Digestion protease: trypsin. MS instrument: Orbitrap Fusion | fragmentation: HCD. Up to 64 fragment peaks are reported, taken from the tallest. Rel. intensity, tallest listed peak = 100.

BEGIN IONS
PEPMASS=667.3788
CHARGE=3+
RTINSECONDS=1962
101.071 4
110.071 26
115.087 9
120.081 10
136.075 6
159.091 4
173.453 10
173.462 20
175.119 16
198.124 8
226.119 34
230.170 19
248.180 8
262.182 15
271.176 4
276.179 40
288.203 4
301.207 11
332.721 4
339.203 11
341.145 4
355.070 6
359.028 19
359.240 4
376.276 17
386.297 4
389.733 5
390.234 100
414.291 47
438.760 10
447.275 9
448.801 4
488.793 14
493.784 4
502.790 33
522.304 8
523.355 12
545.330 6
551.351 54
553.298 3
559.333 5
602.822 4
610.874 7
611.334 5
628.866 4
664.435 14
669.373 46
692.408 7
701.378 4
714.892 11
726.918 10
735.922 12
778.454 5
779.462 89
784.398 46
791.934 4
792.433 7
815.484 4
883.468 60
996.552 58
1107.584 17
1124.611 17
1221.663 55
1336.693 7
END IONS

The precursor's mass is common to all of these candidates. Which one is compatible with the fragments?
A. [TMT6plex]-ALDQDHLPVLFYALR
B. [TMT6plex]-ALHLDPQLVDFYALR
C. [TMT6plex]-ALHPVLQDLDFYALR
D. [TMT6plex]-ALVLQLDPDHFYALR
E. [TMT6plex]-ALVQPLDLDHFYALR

B, i.e. [TMT6plex]-ALHLDPQLVDFYALR.

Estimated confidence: confident, 99%
Fragment matches:
  101.071 Imm-Q
  110.071 Imm-H
  120.081 Imm-F
  136.075 Imm-Y
  175.119 y1
  198.124 internal PQ-28
  226.119 internal PQ
  230.170 tag ion
  271.176 y2-17
  276.179 b3^2
  288.203 y2
  301.207 b1
  332.721 b4^2
  339.203 internal PQL
  341.145 internal DPQ
  359.240 y3
  386.297 a2
  390.234 b5^2
  414.291 b2
  438.760 b6^2
  493.784 b7-18^2
  502.790 b7^2
  522.304 y4
  523.355 a3
  551.351 b3
  553.298 internal PQLVD
  559.333 b8^2
  602.822 y10-17^2
  611.334 y10^2
  664.435 b4
  669.373 y5
  779.462 b5
  784.398 y6
  883.468 y7
  996.552 y8
  1107.584 y9-17
  1124.611 y9
  1221.663 y10
  1336.693 y11